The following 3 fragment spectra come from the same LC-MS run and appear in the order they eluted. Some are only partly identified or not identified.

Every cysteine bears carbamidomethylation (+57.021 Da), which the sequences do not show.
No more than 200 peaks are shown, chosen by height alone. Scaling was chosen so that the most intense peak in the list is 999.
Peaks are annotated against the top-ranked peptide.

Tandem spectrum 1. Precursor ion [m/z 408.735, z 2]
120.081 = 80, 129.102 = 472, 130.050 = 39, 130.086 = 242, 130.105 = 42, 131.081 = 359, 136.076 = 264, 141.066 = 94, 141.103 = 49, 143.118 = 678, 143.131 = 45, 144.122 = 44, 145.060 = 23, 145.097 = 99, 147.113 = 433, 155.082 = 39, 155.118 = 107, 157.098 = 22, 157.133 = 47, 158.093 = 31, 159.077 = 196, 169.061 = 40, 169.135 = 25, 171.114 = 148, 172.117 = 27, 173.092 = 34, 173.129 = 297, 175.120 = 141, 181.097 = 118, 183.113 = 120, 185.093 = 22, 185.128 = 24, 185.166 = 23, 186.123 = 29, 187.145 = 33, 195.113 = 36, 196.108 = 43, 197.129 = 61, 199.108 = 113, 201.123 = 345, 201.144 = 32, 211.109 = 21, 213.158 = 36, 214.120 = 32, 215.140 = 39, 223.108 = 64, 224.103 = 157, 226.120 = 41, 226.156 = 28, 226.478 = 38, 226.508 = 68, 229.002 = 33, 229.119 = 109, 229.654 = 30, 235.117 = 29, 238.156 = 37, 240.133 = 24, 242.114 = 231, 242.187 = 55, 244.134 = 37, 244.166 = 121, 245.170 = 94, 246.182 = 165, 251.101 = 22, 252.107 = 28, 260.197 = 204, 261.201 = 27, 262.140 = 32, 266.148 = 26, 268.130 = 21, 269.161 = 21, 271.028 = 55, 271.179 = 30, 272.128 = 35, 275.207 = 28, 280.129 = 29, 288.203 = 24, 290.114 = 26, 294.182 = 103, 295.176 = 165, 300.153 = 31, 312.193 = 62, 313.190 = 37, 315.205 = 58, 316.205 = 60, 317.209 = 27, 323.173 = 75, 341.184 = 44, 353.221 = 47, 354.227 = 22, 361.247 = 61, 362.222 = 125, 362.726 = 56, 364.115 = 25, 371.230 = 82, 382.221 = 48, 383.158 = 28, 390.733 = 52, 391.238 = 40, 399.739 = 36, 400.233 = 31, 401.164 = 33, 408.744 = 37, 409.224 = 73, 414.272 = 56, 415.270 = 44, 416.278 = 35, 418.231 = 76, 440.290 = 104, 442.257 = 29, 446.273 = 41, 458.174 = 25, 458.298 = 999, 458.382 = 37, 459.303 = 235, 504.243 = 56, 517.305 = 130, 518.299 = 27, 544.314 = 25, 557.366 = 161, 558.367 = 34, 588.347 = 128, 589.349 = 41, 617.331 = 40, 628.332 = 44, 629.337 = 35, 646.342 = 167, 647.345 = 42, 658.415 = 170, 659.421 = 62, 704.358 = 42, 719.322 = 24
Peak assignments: {"147.113": "y1", "260.197": "y2", "446.273": "y3", "517.305": "y4", "588.347": "y5", "229.119": "b2", "300.153": "b3", "129.102": "y1-H2O", "130.086": "y1-NH3", "242.187": "y2-H2O", "211.109": "b2-H2O", "201.123": "a2", "130.105": "y1-H2O M+1", "261.201": "y2 M+1", "589.349": "y5 M+1"}
Top candidate: LDAAWLK - 0.55

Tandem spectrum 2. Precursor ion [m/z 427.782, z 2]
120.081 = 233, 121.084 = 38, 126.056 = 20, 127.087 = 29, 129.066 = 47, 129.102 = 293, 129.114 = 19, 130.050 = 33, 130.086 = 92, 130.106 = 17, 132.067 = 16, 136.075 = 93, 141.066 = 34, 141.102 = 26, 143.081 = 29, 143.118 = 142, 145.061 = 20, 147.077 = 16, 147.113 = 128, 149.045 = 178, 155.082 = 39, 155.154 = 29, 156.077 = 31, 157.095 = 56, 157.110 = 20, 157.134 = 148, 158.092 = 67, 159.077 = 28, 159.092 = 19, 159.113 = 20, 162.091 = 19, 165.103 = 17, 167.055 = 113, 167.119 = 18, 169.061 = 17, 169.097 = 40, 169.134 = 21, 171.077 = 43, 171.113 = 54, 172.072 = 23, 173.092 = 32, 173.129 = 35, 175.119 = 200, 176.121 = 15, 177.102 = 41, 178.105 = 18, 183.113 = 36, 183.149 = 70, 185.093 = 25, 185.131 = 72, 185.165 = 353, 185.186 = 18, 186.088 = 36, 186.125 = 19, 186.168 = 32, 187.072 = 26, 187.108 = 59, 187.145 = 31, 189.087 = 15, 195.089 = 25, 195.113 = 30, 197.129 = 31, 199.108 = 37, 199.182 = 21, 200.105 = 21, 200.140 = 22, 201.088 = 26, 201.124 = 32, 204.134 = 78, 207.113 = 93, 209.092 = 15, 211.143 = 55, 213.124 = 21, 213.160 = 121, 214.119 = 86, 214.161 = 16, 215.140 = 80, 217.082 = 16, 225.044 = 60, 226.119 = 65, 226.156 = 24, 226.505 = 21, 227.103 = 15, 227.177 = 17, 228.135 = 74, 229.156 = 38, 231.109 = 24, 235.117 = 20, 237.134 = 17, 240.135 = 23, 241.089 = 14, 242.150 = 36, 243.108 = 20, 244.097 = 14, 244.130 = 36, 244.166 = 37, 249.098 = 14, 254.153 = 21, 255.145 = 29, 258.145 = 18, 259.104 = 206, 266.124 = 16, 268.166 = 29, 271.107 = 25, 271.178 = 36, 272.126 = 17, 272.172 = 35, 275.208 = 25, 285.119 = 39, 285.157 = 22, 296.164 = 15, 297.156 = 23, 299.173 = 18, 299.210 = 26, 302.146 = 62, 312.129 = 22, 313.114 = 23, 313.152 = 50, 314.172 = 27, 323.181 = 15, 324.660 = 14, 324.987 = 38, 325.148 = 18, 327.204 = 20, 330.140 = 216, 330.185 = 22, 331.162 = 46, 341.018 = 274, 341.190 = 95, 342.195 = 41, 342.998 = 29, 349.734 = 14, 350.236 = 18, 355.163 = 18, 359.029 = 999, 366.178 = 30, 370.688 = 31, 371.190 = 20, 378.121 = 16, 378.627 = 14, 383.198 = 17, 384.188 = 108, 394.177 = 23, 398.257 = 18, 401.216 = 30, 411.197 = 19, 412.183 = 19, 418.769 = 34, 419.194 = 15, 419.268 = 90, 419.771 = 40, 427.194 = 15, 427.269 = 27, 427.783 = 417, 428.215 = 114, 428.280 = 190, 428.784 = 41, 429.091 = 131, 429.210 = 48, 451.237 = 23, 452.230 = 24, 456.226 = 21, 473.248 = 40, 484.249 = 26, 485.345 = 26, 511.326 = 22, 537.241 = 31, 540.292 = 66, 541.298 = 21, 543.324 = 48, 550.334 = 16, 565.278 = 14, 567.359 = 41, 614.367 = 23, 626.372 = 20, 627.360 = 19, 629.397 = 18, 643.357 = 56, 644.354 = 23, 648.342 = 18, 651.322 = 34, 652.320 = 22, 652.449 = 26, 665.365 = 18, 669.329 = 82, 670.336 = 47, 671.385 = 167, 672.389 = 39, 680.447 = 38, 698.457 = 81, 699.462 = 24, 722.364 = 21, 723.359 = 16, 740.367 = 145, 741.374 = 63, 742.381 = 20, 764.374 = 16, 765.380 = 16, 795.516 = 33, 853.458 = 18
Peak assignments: {"175.119": "y1", "698.457": "y6", "349.734": "y6++", "341.190": "b3", "567.359": "b5", "680.447": "b6", "158.092": "y1-NH3", "271.178": "y2-NH3", "237.134": "b2-NH3", "323.181": "b3-H2O", "550.334": "b5-NH3", "129.114": "a1", "652.449": "a6", "419.268": "p-NH3++", "427.783": "p++", "176.121": "y1 M+1", "342.195": "b3 M+1", "419.771": "p-NH3++ M+1", "699.462": "y6 M+1"}
Top candidate: RPSLLIR - 0.30

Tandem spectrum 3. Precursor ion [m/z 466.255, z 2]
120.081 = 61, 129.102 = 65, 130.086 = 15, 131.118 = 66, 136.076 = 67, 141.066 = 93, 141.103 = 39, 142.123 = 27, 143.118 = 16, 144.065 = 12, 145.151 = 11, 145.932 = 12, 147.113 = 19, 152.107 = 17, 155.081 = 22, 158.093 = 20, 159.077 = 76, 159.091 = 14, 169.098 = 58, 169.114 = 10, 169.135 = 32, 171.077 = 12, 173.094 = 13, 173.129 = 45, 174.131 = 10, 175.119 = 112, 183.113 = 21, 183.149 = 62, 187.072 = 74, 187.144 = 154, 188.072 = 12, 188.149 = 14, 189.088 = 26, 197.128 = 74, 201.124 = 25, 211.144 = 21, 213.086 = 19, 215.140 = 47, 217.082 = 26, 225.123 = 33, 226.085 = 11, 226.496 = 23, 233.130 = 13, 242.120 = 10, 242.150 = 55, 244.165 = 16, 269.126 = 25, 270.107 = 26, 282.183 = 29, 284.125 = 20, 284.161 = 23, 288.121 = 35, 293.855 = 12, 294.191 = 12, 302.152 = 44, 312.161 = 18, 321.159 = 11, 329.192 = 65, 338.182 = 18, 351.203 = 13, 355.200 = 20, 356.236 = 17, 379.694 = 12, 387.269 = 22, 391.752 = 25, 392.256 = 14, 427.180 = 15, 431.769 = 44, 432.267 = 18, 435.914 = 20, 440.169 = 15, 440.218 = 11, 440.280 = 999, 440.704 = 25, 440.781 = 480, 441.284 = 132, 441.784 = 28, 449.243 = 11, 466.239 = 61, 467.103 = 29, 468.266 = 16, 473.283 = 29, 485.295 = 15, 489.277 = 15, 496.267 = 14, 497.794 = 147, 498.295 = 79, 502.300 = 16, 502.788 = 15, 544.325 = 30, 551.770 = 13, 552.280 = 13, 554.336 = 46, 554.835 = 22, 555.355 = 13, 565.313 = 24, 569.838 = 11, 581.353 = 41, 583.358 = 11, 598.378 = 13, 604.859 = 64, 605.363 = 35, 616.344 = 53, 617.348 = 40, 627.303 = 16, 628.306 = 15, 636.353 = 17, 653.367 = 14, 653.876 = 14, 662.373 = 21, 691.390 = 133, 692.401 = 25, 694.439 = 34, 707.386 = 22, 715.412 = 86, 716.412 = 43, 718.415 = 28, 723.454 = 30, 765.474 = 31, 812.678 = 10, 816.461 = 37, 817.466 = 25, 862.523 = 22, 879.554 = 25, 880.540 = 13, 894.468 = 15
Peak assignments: {"175.119": "y1", "338.182": "y2", "565.313": "y4", "636.353": "y5", "707.386": "y6", "225.123": "b2", "158.093": "y1-NH3", "321.159": "y2-NH3", "197.128": "a2", "136.076": "imm(Y)"}
Top candidate: (pyro)-QIAANIYR - 0.60
Likely interfering peptide: ADTLDPALLRPGR (3+), giving b2 187.072, b3 288.121, y3 329.192, y4 485.295, y5 598.378, y8 879.554

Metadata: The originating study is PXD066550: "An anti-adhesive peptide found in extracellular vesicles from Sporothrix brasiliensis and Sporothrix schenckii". Species sampled: Sporothrix sp. The proteins had been digested by trypsin. The spectra come from Orbitrap Exploris 480, and fragmentation was by HCD.